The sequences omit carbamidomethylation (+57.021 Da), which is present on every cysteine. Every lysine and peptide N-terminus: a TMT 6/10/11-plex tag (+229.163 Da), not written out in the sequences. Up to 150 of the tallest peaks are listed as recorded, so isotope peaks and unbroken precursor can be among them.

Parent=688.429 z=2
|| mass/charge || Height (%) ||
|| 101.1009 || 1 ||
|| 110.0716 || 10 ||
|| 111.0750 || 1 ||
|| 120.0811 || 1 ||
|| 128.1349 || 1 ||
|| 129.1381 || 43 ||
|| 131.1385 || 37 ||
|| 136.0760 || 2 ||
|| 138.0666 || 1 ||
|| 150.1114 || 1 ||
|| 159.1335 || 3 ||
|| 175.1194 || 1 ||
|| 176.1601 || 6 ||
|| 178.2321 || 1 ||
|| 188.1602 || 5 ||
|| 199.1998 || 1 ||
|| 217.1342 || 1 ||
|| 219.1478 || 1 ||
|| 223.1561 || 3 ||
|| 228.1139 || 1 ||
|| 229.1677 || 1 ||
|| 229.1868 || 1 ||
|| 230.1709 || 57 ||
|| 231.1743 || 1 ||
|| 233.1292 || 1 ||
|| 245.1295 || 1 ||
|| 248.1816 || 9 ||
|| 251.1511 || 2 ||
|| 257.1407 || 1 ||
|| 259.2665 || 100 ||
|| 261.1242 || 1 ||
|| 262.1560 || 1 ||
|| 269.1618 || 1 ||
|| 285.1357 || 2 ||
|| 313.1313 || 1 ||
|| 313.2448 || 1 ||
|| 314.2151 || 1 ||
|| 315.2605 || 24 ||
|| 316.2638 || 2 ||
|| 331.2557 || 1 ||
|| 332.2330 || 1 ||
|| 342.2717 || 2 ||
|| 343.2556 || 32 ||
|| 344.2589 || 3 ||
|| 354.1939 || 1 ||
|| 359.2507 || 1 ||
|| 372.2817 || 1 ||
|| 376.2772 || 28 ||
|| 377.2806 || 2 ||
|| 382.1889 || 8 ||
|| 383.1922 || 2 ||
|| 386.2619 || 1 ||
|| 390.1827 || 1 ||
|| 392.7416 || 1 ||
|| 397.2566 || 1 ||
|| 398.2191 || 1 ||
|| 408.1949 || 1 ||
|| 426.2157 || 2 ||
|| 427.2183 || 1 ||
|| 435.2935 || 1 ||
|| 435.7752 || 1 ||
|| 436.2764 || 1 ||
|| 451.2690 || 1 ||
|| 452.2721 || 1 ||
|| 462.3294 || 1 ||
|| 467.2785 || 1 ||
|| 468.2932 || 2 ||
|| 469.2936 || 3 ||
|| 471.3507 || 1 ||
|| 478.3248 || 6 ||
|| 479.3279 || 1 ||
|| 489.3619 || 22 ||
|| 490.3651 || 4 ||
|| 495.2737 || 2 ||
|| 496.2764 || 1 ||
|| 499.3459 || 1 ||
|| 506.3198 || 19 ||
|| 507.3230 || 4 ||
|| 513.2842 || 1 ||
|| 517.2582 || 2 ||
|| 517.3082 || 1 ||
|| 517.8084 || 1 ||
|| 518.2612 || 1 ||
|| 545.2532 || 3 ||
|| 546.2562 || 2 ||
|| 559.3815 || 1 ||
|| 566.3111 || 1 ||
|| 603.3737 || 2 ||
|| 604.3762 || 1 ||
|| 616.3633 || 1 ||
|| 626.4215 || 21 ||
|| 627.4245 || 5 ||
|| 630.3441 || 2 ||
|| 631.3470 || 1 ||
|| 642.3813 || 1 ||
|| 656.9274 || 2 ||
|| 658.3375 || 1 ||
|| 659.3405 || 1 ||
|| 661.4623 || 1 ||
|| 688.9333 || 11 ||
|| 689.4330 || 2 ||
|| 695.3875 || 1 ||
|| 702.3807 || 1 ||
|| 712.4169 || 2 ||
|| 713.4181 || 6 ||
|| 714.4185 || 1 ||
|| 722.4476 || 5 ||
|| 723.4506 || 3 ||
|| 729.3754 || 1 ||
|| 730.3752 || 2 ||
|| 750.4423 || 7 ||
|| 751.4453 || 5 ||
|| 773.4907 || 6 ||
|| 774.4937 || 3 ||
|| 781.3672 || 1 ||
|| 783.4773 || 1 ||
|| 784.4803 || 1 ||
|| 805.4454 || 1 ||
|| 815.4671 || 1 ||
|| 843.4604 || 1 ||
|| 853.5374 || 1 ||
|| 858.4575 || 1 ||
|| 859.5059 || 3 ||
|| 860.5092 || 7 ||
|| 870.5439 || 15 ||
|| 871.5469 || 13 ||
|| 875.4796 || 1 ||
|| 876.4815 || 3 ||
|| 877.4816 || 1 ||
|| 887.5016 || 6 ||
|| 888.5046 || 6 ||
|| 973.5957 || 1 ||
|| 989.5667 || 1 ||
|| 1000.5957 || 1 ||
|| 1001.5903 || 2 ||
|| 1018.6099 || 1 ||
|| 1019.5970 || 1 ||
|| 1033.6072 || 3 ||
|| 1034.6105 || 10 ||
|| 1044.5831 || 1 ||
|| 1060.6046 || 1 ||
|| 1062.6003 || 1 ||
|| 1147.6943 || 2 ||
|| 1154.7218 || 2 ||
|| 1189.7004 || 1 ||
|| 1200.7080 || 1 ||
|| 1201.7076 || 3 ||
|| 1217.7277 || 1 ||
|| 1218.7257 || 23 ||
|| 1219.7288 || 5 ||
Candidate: IYPFHIK [0.99]
PTMs: only the fixed ones
Cleavages seen: 6 of 6
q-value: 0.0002
Protein match: Spore coat protein B (cotB, P07789)
Residues: 213-219
Order not fixed by the main ion series: none
Ion assignments: 110.07 Imm-H, 111.08 Imm-H isotope, 120.08 Imm-F, 128.13 tag reporter, 129.14 tag reporter, 131.14 tag reporter, 136.08 Imm-Y, 217.13 int PF-CO, 223.16 int HI-CO, 230.17 whole tag, 231.17 whole tag isotope, 233.13 int YP-CO, 245.13 int PF, 251.15 int HI, 257.14 int FH-CO, 261.12 int YP, 285.14 int FH, 315.26 a1, 316.26 a1 isotope, 343.26 b1, 344.26 b1 isotope, 359.25 y1-NH3, 376.28 y1, 377.28 y1 isotope, 382.19 int PFH, 383.19 int PFH isotope, 398.22 int FHI, 408.19 int YPF, 435.78 y5++, 471.35 y2-H2O, 478.32 a2, 479.33 a2 isotope, 489.36 y2, 490.37 y2 isotope, 495.27 int PFHI, 496.28 int PFHI isotope, 506.32 b2, 507.32 b2 isotope, 517.31 y6++, 545.25 int YPFH, 546.26 int YPFH isotope, 603.37 b3, 604.38 b3 isotope, 626.42 y3, 627.42 y3 isotope, 722.45 a4, 723.45 a4 isotope, 750.44 b4, 751.45 b4 isotope, 773.49 y4, 774.49 y4 isotope, 859.51 a5, 870.54 y5, 871.55 y5 isotope, 887.50 b5, 888.50 b5 isotope, 1000.60 b6, 1033.61 y6

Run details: The sample analysed here came from Bacillus subtilis PY79. The sample: strain: PY79; material: mature spores; extract: high pH reversed-phase peptide fraction; fraction: 8. Proteins were subjected to digestion with trypsin. The experiment used Orbitrap Fusion as its mass spectrometer.